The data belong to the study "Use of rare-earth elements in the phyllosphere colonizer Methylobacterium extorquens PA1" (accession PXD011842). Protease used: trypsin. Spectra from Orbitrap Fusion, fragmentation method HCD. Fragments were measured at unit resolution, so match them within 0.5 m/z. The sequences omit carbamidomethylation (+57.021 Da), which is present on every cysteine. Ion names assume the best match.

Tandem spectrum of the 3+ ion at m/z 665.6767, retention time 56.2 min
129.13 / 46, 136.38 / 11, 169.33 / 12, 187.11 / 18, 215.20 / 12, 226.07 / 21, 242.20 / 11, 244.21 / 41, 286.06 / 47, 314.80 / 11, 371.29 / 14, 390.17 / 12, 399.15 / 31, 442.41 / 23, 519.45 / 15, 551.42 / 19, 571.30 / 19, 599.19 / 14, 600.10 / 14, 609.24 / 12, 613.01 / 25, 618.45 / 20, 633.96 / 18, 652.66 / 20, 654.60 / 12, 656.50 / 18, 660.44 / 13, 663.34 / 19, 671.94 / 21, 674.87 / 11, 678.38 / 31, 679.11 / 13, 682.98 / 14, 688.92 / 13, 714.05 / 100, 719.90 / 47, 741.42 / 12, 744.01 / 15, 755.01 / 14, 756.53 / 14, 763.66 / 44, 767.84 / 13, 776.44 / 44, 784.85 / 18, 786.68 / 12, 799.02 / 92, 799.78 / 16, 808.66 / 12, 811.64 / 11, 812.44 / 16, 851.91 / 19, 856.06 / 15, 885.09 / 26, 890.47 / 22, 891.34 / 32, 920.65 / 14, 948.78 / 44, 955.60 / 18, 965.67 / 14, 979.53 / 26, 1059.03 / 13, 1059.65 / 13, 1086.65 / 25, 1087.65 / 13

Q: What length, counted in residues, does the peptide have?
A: 19 residues in total.

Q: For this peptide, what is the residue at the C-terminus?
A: Arginine [R].

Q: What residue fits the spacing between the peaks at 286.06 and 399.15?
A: The spacing comes out at 113.09. That corresponds to leucine or isoleucine (L/I), residue mass 113.08.

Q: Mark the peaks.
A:
m/z 551.42: y4
m/z 979.53: y8
m/z 613.01: y11^2 +GTS
m/z 678.38: y12^2 +M
m/z 763.66: y14^2 +VA
m/z 799.02: y15^2 +A
m/z 891.34: y17^2 +AL
m/z 948.78: y18^2 +D
m/z 215.20: b2 +VD
m/z 286.06: b3 +A
m/z 399.15: b4 +L
m/z 187.11: a2

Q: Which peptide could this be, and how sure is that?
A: VDALAVAMGTSHGAYKFTR
Confidence: secure